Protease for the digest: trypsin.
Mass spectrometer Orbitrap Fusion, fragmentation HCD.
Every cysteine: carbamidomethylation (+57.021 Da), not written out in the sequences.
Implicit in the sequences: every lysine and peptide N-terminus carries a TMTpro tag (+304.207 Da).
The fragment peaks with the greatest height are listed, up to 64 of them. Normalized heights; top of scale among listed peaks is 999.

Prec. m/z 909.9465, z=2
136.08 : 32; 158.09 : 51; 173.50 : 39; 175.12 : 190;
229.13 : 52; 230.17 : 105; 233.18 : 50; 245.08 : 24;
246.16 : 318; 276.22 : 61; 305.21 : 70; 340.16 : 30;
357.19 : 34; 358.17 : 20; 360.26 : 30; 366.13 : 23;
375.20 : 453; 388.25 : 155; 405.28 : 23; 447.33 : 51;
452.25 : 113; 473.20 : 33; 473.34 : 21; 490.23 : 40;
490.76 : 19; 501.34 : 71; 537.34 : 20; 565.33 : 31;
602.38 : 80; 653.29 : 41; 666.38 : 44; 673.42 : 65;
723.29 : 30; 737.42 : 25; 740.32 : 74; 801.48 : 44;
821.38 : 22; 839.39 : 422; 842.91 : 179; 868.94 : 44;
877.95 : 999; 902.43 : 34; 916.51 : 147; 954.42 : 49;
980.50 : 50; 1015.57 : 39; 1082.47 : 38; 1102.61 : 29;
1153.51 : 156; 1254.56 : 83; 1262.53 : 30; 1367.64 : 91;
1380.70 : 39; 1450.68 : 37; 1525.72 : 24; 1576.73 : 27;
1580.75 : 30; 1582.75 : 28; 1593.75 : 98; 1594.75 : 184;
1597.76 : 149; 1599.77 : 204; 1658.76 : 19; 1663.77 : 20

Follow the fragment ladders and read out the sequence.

Neutral mass 1817.878 Da (precursor m/z 909.9465, 2+).

y ladder, read from the C-terminal end, beginning with water plus a proton (19.018):
y1 175.12: +156.10 = R
y2 246.16: +71.04 = A
y3 375.20: +129.04 = E
y4 490.23: +115.03 = D
y5 653.29: +163.06 = Y
y6 740.32: +87.03 = S
y7 839.39: +99.07 = V
y8 954.42: +115.03 = D
y9 1082.47: +128.05 = Q
y10 1153.51: +71.04 = A
y11 1254.56: +101.05 = T
y12 1367.64: +113.08 = L/I
Difference between MH+ and the last y ion: 451.25 = M(+15.99) with the terminal +304.21

The b ladder begins at 1.007 (a proton) and is read from the N-terminus:
b1 452.25: +451.24 = M(+15.99) with the terminal +304.21
b2 565.33: +113.08 = L/I
b3 666.38: +101.05 = T
b4 737.42: +71.04 = A
b6 980.50: +243.08 = a gap (could be D + Q, or E + N, in either order)

For the matched peptide, M(ox)LTAQDVSYDEAR, the calculated mass is 1817.879 Da. These steps cannot tell L from I.

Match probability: 99%
Fragment ions: immonium Y = 136.08, y1-NH3 = 158.09, y1 = 175.12, y2-NH3 = 229.13, internal DE = 245.08, y2 = 246.16, tag ion = 305.21, y3-H2O = 357.19, y3-NH3 = 358.17, internal SYD = 366.13, y3 = 375.20, b1 = 452.25, y4-NH3 = 473.20, y4 = 490.23, b2-CH4SO = 501.34, a2 = 537.34, b2 = 565.33, b3-CH4SO = 602.38, y5 = 653.29, b3 = 666.38, b4-CH4SO = 673.42, y6-NH3 = 723.29, b4 = 737.42, y6 = 740.32, b5-CH4SO = 801.48, y7-H2O = 821.38, y7 = 839.39, p-CH4SO^2 = 877.95, b6-CH4SO = 916.51, y8 = 954.42, b6 = 980.50, b7-CH4SO = 1015.57, y9 = 1082.47, b8-CH4SO = 1102.61, y10 = 1153.51, y11 = 1254.56, y12 = 1367.64, b10-CH4SO = 1380.70